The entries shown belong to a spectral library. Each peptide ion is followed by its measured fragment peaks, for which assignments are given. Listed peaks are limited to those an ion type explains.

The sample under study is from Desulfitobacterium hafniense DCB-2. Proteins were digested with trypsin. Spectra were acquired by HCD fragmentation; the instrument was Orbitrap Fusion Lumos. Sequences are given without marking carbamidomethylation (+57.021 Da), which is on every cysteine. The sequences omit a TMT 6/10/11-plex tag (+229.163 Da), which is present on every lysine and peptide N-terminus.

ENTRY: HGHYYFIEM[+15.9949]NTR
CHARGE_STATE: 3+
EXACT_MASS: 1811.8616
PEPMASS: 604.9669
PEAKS
110.0721 [34%] (Imm-H)
120.0817 [10%] (Imm-F)
136.0768 [100%] (Imm-Y)
158.0937 [6%] (y1-NH3)
175.1204 [15%] (y1)
230.1720 [17%] (cleaved tag)
259.1423 [6%] (y2-NH3)
281.1614 [60%] (b3++)
299.1416 [13%] (internal-YY-CO)
327.1363 [6%] (internal-YY)
362.6939 [31%] (b4++)
367.2333 [17%] (b1)
390.2121 [6%] (y3)
424.2552 [31%] (b2)
444.2261 [15%] (b5++)
473.2508 [21%] (y4-CH4SO)
533.3206 [26%] (a3)
561.3160 [67%] (b3)
602.2944 [28%] (y5-CH4SO)
666.2930 [9%] (y5)
696.3856 [8%] (a4)
715.3793 [32%] (y6-CH4SO)
724.3812 [11%] (b4)
779.3778 [8%] (y6)
862.4489 [45%] (y7-CH4SO)
926.4476 [9%] (y7)
1025.5138 [34%] (y8-CH4SO)
1188.5782 [9%] (y9-CH4SO)
1189.5809 [10%] (y9-CH4SO isotope)
Conf.: 0.99

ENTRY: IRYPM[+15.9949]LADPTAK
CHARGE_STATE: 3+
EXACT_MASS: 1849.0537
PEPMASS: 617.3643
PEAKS
136.0769 [8%] (Imm-Y)
230.1722 [100%] (cleaved tag)
250.1835 [10%] (b2++)
315.2621 [14%] (a1)
343.2574 [14%] (b1)
376.2794 [50%] (y1)
447.3171 [35%] (y2)
482.3332 [15%] (b2-NH3)
548.3657 [27%] (y3)
596.0308 [11%] (precursor-CH4SO+++)
634.4297 [7%] (a3)
645.4176 [67%] (y4)
1141.6648 [23%] (b8-CH4SO)
Conf.: 0.99

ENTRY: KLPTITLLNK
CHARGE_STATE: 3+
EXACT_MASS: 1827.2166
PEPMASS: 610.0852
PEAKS
230.1726 [88%] (cleaved tag)
294.2209 [36%] (b1++)
350.7638 [44%] (b2++)
376.2802 [38%] (y1)
440.8102 [11%] (b4-H2O++)
449.8155 [86%] (b4++)
473.2979 [12%] (y2-NH3)
490.3246 [100%] (y2)
506.3583 [51%] (b5++)
547.8775 [40%] (b6-H2O++)
556.8828 [89%] (b6++)
587.4354 [40%] (b1)
603.4101 [95%] (y3)
613.4254 [34%] (b7++)
613.9268 [35%] (b7++ isotope)
669.9683 [9%] (b8++)
670.4695 [13%] (b8++ isotope)
700.5211 [28%] (b2)
716.4957 [47%] (y4)
817.5444 [62%] (y5)
898.6240 [16%] (b4)
930.6301 [15%] (y6)
1011.7094 [11%] (b5)
1112.7579 [11%] (b6)
1128.7327 [30%] (y8)
Conf.: 0.99

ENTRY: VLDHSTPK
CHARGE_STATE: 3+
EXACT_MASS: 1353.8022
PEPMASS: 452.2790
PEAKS
110.0725 [48%] (Imm-H)
207.0901 [3%] (internal-HS-H2O)
225.1009 [3%] (internal-HS)
230.1730 [22%] (cleaved tag)
237.1709 [9%] (y2++)
253.0962 [2%] (internal-DH)
301.2476 [5%] (a1)
329.2430 [12%] (b1)
338.7072 [5%] (b4-H2O++)
347.7126 [19%] (b4++)
376.2809 [26%] (y1)
382.2238 [17%] (b5-H2O++)
391.2294 [5%] (b5++)
432.7485 [1%] (b6-H2O++)
442.3289 [10%] (b2)
473.3350 [65%] (y2)
557.3570 [100%] (b3)
574.3843 [5%] (y3)
661.4174 [6%] (y4)
666.4229 [2%] (a4)
694.4181 [3%] (b4)
Conf.: 0.99

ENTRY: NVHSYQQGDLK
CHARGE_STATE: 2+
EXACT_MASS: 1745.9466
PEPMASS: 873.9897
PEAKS
110.0723 [16%] (Imm-H)
225.1003 [11%] (internal-HS)
230.1723 [65%] (cleaved tag)
316.2215 [13%] (a1)
344.2168 [100%] (b1)
376.2796 [34%] (y1)
415.2914 [46%] (a2)
443.2866 [54%] (b2)
489.3651 [46%] (y2)
552.3518 [17%] (a3)
580.3466 [29%] (b3)
639.3840 [9%] (a4)
649.3715 [9%] (b4-H2O)
661.4149 [16%] (y4)
667.3781 [17%] (b4)
789.4730 [14%] (y5)
830.4467 [9%] (b5)
917.5336 [12%] (y6)
1080.6013 [12%] (y7)
1081.6016 [14%] (y7 isotope)
1167.6316 [14%] (y8)
Conf.: 0.99